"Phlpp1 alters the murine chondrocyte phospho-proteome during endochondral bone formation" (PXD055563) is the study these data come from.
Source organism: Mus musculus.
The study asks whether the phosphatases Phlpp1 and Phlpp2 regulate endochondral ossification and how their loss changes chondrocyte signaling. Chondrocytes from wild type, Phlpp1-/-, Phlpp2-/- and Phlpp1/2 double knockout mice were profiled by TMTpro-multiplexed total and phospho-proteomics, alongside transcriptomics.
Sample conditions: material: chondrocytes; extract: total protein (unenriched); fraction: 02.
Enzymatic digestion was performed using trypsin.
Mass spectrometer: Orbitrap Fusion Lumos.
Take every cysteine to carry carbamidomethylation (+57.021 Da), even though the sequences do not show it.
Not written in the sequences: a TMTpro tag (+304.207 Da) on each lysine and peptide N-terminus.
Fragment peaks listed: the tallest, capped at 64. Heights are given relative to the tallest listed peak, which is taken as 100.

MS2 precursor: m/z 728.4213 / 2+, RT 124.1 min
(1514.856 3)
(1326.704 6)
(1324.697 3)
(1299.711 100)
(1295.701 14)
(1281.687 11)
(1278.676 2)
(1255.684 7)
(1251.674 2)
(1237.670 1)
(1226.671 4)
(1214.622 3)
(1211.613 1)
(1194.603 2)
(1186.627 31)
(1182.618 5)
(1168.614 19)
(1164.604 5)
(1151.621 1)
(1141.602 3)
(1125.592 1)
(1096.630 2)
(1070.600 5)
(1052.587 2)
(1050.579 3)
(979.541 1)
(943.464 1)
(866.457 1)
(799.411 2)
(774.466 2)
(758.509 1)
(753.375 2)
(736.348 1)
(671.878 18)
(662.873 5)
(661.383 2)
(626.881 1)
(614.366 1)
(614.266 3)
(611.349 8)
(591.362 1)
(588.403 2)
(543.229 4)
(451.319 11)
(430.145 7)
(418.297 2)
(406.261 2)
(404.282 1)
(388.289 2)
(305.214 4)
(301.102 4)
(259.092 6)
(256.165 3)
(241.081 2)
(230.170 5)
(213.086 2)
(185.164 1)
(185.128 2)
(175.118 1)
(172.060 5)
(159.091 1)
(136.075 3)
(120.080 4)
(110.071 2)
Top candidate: TALLNLVGTDL with a sodium ion in place of a proton (+21.982 Da) (unlocalised)
Certainty: 40%
Alternatives: none of these, probability 60%
Precursor neutral mass: 1454.828 Da
Ions assigned: 305.214 = intact tag, 406.261 = b1, 736.348 = y7-17, 753.375 = y7, 866.457 = y8, 979.541 = y9, 1050.579 = y10